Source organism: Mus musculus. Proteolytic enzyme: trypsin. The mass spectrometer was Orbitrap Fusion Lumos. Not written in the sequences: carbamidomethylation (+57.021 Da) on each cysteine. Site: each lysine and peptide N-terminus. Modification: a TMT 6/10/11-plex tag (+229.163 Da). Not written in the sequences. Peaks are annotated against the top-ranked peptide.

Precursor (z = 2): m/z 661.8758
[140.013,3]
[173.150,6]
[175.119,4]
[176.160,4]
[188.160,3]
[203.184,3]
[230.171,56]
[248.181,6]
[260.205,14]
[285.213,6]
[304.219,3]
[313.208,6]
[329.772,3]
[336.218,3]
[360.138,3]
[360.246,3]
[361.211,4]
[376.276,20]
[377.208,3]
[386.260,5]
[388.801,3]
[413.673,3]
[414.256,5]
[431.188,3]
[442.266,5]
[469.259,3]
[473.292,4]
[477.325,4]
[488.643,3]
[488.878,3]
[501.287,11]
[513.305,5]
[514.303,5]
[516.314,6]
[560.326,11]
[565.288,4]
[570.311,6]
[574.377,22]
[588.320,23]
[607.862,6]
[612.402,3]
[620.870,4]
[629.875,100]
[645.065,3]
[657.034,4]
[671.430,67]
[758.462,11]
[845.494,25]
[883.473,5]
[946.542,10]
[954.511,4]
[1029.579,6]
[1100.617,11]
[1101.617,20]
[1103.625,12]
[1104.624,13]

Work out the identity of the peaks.
| m/z | ion |
|---|---|
| 376.276 | y1 +K |
| 477.325 | y2 +T |
| 574.377 | y3 +P |
| 671.430 | y4 +P |
| 336.218 | y4^2+ |
| 758.462 | y5 +S |
| 845.494 | y6 +S |
| 946.542 | y7 +T |
| 377.208 | b1 +M[Oxidation] |
| 565.288 | b3 +TS |
| 414.256 | b2-CH4SO |
| 501.287 | b3-CH4SO |
| 588.320 | b4-CH4SO |
| 883.473 | b7-CH4SO |
| 629.875 | prec-CH4SO^2+ |
| 230.171 | intact tag |

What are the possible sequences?
M[Oxidation]TSSPPTK
ID confidence: 99%
Alternatives: none

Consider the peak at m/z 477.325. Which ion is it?
Peak m/z 477.325 -> y2: the last 2 residues (TK), charge 1+.

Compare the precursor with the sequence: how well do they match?
The calculated m/z is 661.8731, so the error is +4.0 ppm.

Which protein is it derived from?
G-rich sequence factor 1 (Grsf1, Q8C5Q4), residues 340 to 347.